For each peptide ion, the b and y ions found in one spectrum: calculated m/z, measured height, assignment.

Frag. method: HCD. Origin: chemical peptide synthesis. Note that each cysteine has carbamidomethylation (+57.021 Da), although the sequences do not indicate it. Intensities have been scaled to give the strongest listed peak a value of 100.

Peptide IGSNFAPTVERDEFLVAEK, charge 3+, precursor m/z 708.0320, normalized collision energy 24
147.113 4 y1
171.113 20 b2
258.145 10 b3
276.155 3 y2
347.193 5 y3
372.188 7 b4
446.261 2 y4
519.256 8 b5
553.796 1 y9²⁺
590.293 5 b6
618.317 1 y10²⁺
667.851 1 y11²⁺
687.346 2 b7
706.413 1 y6
718.375 2 y12²⁺
766.901 100 y13²⁺
782.376 1 b14²⁺
802.420 81 y14²⁺
835.456 1 y7
875.954 40 y15²⁺
932.976 22 y16²⁺
976.492 27 y17²⁺
1005.002 66 y18²⁺

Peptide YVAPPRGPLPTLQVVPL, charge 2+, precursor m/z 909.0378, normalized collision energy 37
229.155 100 y2
263.139 31 b2
328.223 6 y3
334.176 7 b3
476.274 1 b9²⁺
524.801 3 b10²⁺
575.324 4 b11²⁺
631.866 3 b12²⁺
684.383 3 b6
695.896 6 b13²⁺
745.430 3 b14²⁺
951.541 23 b9
1149.641 12 b11
1262.726 14 b12
1390.784 10 b13
1483.900 1 y14
1489.853 8 b14
1588.921 9 b15

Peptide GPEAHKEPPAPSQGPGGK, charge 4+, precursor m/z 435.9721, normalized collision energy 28
147.113 4 y1
155.081 10 b2
179.608 13 y4²⁺
204.134 4 y2
208.119 5 y5²⁺
261.156 10 y3
282.808 2 b8³⁺
284.124 3 b3
315.159 6 b9³⁺
338.838 4 b10³⁺
358.208 25 y4
364.190 22 y8²⁺
371.189 8 b11³⁺
375.182 4 b7²⁺
400.200 9 b12³⁺
415.230 54 y5
417.223 8 y13³⁺
423.709 10 b8²⁺
472.235 5 b9²⁺
492.220 6 b5
507.754 100 b10²⁺
543.289 15 y6
556.280 7 b11²⁺
599.796 23 b12²⁺
630.321 20 y7
692.336 5 b14²⁺
727.373 12 y8
749.358 4 b7

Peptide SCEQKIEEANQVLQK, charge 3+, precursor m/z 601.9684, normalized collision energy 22
147.113 20 y1
248.070 39 b2
275.171 13 y2
365.216 6 y6²⁺
373.679 3 b6²⁺
377.113 9 b3
388.255 19 y3
400.735 6 y7²⁺
438.200 16 b7²⁺
465.256 4 y8²⁺
487.324 19 y4
502.721 18 b8²⁺
505.171 7 b4
529.777 3 y9²⁺
538.240 21 b9²⁺
586.320 1 y10²⁺
595.261 8 b10²⁺
615.382 16 y5
633.266 6 b5
650.367 7 y11²⁺
659.291 25 b11²⁺
708.825 18 b12²⁺
714.396 20 y12²⁺
729.425 33 y6
746.350 7 b6
765.367 12 b13²⁺
778.918 100 y13²⁺
800.462 18 y7
829.396 15 b14²⁺
858.933 4 y14²⁺
875.393 10 b7
929.505 17 y8
1004.435 8 b8
1058.548 8 y9
1075.472 6 b9
1189.515 1 b10

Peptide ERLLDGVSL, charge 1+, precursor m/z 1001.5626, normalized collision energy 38
132.102 3 y1
219.134 7 y2
286.151 26 b2
399.235 9 b3
512.319 7 b4
627.346 100 b5
684.367 9 b6
783.436 4 b7
870.468 14 b8
872.520 9 y8

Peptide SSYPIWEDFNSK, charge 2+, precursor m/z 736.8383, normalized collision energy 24
147.113 1 y1
175.071 3 b2
234.145 2 y2
338.135 5 b3
348.188 2 y3
435.187 6 b4
463.206 1 y7²⁺
495.256 4 y4
519.748 2 y8²⁺
548.271 4 b5
568.275 100 y9²⁺
610.283 7 y5
649.806 39 y10²⁺
693.322 1 y11²⁺
734.351 2 b6
739.326 14 y6
863.393 1 b7
925.405 36 y7
978.420 1 b8
1038.489 9 y8
1125.489 1 b9
1135.542 61 y9
1298.605 2 y10

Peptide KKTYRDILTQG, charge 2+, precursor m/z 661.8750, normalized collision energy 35
204.098 72 y2
257.197 41 b2
305.146 50 y3
339.208 2 b5²⁺
358.245 7 b3
396.722 26 b6²⁺
418.230 4 y4
453.264 30 b7²⁺
483.256 2 y8²⁺
509.806 52 b8²⁺
560.330 56 b9²⁺
597.828 12 y10²⁺
624.359 33 b10²⁺
677.409 9 b5
792.436 34 b6
802.442 8 y7
905.520 26 b7
965.505 21 y8
1018.604 54 b8
1066.553 100 y9
1119.652 23 b9
1194.648 29 y10

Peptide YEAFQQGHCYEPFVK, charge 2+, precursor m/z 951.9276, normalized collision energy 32
147.113 34 y1
246.181 40 y2
293.113 65 b2
364.150 70 b3
393.250 15 y3
490.302 100 y4
619.345 7 y5
755.806 12 b12²⁺
767.336 7 b6
770.356 11 y12²⁺
782.408 10 y6
805.875 21 y13²⁺
829.341 9 b13²⁺
942.439 19 y7
961.416 12 b8
1079.498 18 y8
1121.447 25 b9
1136.519 35 y9
1264.578 21 y10
1392.636 12 y11
1413.553 45 b11
1539.705 8 y12
1610.742 7 y13

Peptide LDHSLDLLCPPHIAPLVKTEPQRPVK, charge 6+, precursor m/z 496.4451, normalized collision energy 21
147.113 7 y1
229.118 17 b2
283.650 6 b5²⁺
341.164 58 b6²⁺
362.727 14 y6²⁺
366.177 11 b3
397.706 14 b7²⁺
453.209 12 b4
454.248 5 b8²⁺
464.617 8 y12³⁺
541.819 10 y9²⁺
566.293 19 b5
571.677 6 y15³⁺
604.028 10 y16³⁺
636.379 100 y17³⁺
681.320 65 b6
689.723 64 y18³⁺
696.422 15 y12²⁺
727.417 39 y19³⁺
791.906 5 b14²⁺
794.404 28 b7
907.488 4 b8

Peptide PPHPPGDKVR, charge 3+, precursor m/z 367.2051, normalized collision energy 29
175.119 21 y1
195.113 8 b2
274.187 11 y2
332.172 19 b3
336.195 56 y6²⁺
384.722 87 y7²⁺
402.282 25 y3
429.224 9 b4
453.251 14 y8²⁺
501.778 3 y9²⁺
517.309 3 y4
574.331 27 y5
671.383 67 y6
768.436 100 y7